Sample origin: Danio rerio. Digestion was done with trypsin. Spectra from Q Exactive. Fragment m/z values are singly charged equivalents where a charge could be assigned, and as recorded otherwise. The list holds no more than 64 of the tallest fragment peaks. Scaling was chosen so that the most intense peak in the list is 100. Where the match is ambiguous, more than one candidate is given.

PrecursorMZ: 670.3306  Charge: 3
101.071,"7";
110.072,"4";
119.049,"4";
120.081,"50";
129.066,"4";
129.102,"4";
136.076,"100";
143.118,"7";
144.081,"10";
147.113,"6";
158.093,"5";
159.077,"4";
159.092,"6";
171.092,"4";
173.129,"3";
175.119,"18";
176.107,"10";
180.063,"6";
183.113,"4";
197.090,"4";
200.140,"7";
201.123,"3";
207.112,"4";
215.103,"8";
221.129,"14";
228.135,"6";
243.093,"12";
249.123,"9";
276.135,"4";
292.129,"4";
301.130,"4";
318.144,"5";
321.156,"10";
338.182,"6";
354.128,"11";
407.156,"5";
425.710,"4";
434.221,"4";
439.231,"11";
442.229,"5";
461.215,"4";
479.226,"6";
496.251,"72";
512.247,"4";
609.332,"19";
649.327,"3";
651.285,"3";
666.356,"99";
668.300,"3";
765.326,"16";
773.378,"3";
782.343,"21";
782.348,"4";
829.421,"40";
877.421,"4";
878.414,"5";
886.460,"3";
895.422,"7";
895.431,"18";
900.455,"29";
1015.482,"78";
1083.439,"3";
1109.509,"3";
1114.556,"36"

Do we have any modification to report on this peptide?
No, there is none to report.

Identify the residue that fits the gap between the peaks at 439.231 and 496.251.
For a gap of 57.020, the match is glycine (G), with residue mass 57.021.

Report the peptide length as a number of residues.
Its length is 18 residues.

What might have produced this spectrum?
{"FTSGFQNIVDAYGIGTYR": 0.99}

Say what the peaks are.
101.071: imm. Q | 120.081: imm. F | 136.076: imm. Y | 158.093: y1-17 | 159.077: int GT | 175.119: y1 | 200.140: int NI-28 | 215.103: int VD | 221.129: a2 | 228.135: int NI | 249.123: b2 | 276.135: int FQ | 292.129: int SGF | 318.144: b3-18 | 321.156: y2-17 | 338.182: y2 | 407.156: int DAYG | 439.231: y3 | 442.229: int NIVD | 479.226: y4-17 | 496.251: y4 | 609.332: y5 | 649.327: y6-17 | 666.356: y6 | 668.300: b6 | 765.326: b7-17 | 782.348: b7 | 829.421: y7 | 877.421: b8-18 | 895.431: b8 | 900.455: y8 | 1015.482: y9 | 1114.556: y10